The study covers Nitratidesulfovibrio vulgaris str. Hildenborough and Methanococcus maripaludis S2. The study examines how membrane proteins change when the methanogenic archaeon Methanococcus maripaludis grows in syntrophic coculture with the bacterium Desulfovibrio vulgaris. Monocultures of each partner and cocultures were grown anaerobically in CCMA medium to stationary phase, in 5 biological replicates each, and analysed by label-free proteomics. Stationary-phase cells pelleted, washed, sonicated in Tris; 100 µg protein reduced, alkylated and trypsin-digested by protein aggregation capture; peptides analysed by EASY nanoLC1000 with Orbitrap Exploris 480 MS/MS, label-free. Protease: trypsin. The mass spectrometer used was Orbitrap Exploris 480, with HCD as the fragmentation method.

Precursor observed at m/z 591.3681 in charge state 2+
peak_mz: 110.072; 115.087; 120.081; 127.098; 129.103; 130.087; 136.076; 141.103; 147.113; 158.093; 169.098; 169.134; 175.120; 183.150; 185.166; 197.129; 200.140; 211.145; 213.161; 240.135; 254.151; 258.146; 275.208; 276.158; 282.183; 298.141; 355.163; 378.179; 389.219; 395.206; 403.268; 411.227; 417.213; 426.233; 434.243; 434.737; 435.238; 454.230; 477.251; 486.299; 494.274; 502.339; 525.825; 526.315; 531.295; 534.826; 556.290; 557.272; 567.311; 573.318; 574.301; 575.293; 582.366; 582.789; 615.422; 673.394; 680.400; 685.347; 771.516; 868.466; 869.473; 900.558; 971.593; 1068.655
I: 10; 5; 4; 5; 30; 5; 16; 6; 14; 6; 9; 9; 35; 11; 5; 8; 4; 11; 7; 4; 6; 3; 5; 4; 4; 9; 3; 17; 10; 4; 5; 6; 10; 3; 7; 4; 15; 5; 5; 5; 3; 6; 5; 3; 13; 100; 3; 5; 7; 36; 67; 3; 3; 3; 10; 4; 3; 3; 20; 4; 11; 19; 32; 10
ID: LPAEGVLVQKK, secure, 99%
Modifications: none
Formula: C54H96N14O15
Calculated mass: 1180.7180 Da
Precursor error: +3.1 ppm
Explained intensity: 50%
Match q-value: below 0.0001
Protein: Beta sliding clamp (dnaN, Q72G58)
Residues: 192-202
Organism: Nitratidesulfovibrio vulgaris
Measured neutral mass: 1180.722 Da
Residues the ladder does not order: G5-V6
Fragment matches:
129.10,y1-H2O
130.09,y1-NH3
141.10,internal PA-CO
147.11,y1
169.10,internal PA
183.15,a2
185.17,internal VL-CO
211.15,b2
213.16,internal VL
275.21,y2
282.18,b3
298.14,internal PAE
355.16,internal PAEG
403.27,y3
411.23,b4
454.23,internal PAEGV
486.30,y9 2+
502.34,y4
525.83,y10-H2O 2+
526.32,y10-NH3 2+
534.83,y10 2+
567.31,b6
582.37,prec-H2O 2+
615.42,y5
680.40,b7
771.52,y7
900.56,y8
971.59,y9
1068.66,y10